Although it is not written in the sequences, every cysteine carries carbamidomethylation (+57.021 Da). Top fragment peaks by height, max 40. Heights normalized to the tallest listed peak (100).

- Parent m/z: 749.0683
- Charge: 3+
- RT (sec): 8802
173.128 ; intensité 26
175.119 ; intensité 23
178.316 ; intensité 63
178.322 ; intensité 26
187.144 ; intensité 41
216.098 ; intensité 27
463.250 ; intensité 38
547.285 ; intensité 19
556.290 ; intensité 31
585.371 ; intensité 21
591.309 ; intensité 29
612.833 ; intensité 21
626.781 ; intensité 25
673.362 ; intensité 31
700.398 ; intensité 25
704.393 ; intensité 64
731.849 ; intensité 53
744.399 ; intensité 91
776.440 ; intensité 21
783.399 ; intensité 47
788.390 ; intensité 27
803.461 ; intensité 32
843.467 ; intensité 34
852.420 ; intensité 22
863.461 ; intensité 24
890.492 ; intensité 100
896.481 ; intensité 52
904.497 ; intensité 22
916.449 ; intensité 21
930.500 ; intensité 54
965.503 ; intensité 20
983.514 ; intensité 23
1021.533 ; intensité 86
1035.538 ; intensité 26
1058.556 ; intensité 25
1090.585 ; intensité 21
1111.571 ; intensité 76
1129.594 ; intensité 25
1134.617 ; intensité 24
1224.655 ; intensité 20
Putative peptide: LPTRDEAISQLMSVIQGATSK
Confidence in the match: confident
Formula: C95H165N27O33S | Precursor error: +2.1 ppm | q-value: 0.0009 | Measured neutral mass: 2244.183 Da | Peptide ends: one end was not made by the enzyme | Order not shown by the fragments: L1-A7, G17-K21
Peak identities:
mz,ion
216.098,SQ internal
463.250,y5
547.285,b10-H2O++
556.290,b10++
591.309,y6
612.833,b11++
704.393,y7
783.399,b7
803.461,y8
890.492,y9
896.481,b8
965.503,b9-H2O
983.514,b9
1021.533,y10
1111.571,b10
1134.617,y11
1224.655,b11

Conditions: Conditions of this sample: organism: Homo sapiens; method: Orbitrap Fusion Lumos, trypsin digest, EThcD. The enzyme used for digestion was trypsin. Ion dissociation was performed by HCD.